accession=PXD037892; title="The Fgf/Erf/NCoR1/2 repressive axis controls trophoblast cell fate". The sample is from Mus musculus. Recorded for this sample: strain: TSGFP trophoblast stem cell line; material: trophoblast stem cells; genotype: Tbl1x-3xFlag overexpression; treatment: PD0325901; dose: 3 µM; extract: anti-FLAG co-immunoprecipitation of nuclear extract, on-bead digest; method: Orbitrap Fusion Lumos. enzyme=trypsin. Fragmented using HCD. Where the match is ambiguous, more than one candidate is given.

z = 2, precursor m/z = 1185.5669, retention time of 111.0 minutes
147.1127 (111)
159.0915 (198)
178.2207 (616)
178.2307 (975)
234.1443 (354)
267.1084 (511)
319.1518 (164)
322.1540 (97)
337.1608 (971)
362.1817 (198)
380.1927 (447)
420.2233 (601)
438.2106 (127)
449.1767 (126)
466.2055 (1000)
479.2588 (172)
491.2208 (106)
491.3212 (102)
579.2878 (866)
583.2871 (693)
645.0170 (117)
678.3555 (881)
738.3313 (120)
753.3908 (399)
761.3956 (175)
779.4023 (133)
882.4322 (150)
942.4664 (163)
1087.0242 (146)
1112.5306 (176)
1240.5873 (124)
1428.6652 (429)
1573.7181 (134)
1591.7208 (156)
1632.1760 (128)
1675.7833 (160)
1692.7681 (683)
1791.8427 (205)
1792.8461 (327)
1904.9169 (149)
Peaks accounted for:
| m/z | ion |
|---|---|
| 147.1127 | y1 |
| 234.1443 | y2 |
| 420.2233 | y3 |
| 583.2871 | y4 |
| 753.3908 | y6 |
| 882.4322 | y7 |
| 1112.5306 | y9 |
| 1240.5873 | y10 |
| 1428.6652 | y12 |
| 1591.7208 | y13 |
| 1692.7681 | y14 |
| 1791.8427 | y15 |
| 1904.9169 | y16 |
| 337.1608 | b3 |
| 466.2055 | b4 |
| 579.2878 | b5 |
| 678.3555 | b6 |
| 779.4023 | b7 |
| 942.4664 | b8 |
| 1573.7181 | y13-H2O |
| 319.1518 | b3-H2O |
| 449.1767 | b4-NH3 |
| 761.3956 | b7-H2O |
| 438.2106 | a4 |
| 267.1084 | internal HE |
| 362.1817 | internal HEL-H2O |
| 380.1927 | internal HEL |
| 479.2588 | internal HELV |
| 159.0915 | Imm-W |
| 1792.8461 | y15 M+1 |
ID: AQHELVTYSTQETEGIYWSK
Estimated probability: 0.99
Modified residues: none
Protein: MORC family CW-type zinc finger protein 4 (Morc4, Q8BMD7)
Organism: Mus musculus
Observed mass: 2369.119 Da
Order taken from the database: A1-H3, S9-T10, E12-T13, G15-I16